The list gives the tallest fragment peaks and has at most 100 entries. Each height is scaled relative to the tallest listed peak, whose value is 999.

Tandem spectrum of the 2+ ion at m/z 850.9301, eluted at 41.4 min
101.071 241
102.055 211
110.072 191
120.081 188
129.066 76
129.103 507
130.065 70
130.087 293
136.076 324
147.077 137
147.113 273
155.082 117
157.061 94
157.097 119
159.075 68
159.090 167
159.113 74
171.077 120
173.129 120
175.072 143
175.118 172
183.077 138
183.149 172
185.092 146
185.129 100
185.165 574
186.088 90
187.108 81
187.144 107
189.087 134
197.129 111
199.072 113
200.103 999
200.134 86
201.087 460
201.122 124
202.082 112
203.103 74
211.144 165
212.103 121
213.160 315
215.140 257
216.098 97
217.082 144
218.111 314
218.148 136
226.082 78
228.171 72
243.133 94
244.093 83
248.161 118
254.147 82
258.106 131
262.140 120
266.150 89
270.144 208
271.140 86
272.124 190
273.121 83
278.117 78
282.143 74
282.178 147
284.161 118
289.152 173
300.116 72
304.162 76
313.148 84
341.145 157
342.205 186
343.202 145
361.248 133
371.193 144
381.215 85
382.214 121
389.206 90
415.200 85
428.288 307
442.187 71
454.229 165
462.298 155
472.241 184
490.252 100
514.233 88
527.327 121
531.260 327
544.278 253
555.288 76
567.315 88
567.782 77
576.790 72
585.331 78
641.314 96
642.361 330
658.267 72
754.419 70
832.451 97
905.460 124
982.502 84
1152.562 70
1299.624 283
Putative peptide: KVWLDPNETSEIAQA, confident, 99%
Modifications: none
Mass error: +2.3 ppm
Explained intensity: 26%
Bonds covered: 7 of 14
Observed mass: 1699.846 Da
Peptide ends: one end was not made by the enzyme
Order not shown by the fragments: K1-V2, W3-L4, P6-E8, T9-E11, Q14-A15
Explained peaks:
101.071 → immonium Q
102.055 → immonium E
159.090 → immonium W
200.103 → y(2)-H2O
201.087 → y(2)-NH3
211.144 → b(2)-NH3
218.111 → y(2)
228.171 → b(2)
271.140 → y(3)-H2O
272.124 → y(3)-NH3
289.152 → y(3)
527.327 → b(4)
576.790 → b(10)-H2O^2
641.314 → b(11)-H2O^2
642.361 → b(5)
982.502 → b(8)
1152.562 → b(10)-H2O
1299.624 → b(11)

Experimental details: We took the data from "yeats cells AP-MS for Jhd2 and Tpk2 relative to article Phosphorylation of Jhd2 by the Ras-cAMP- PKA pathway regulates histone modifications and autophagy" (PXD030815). The sample was taken from Saccharomyces cerevisiae. The sample: material: affinity-purified protein complexes from cell lysate; medium: YPD rich medium; time: grown to OD600 1.0; extract: anti-FLAG or IgG bead affinity purification, on-bead trypsin digest. The enzyme used for digestion was trypsin. Spectra were recorded on Q Exactive HF using HCD fragmentation.